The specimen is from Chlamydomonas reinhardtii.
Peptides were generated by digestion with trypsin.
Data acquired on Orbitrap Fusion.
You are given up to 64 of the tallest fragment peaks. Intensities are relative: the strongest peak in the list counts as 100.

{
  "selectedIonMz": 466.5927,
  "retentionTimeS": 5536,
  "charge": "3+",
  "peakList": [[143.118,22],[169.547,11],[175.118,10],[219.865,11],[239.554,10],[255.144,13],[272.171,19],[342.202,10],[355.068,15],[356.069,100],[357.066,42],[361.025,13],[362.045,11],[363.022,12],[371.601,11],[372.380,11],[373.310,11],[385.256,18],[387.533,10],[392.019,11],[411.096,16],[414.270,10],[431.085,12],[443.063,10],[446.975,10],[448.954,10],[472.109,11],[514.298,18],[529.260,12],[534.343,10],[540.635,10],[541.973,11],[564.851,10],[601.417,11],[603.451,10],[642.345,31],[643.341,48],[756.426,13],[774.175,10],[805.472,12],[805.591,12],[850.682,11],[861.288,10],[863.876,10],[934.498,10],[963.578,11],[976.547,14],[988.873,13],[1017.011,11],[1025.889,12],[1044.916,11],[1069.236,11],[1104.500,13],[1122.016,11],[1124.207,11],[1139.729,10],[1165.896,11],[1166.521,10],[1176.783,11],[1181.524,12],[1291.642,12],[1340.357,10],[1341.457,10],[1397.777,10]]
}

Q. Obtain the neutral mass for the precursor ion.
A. Take the m/z, subtract 1.00728, multiply what remains by 3, and you get 1396.756 Da.

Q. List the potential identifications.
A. GIDKDILEELPR (prob. 99%)

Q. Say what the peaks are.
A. 143.118 (a2); 175.118 (y1); 255.144 (y2-NH3); 272.171 (y2); 342.202 (int(DIL)); 385.256 (y3); 514.298 (y4); 529.260 (b5); 642.345 (b6); 643.341 (y5); 756.426 (y6)

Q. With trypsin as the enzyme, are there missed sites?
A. 1, C-terminal to K4.

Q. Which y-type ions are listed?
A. y1, y2, y3, y4, y5 and y6.

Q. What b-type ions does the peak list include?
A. b5 and b6.

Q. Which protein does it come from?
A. Uncharacterized protein (CHLRE_05g232100v5, A0A2K3DRX7), residues 56 to 67.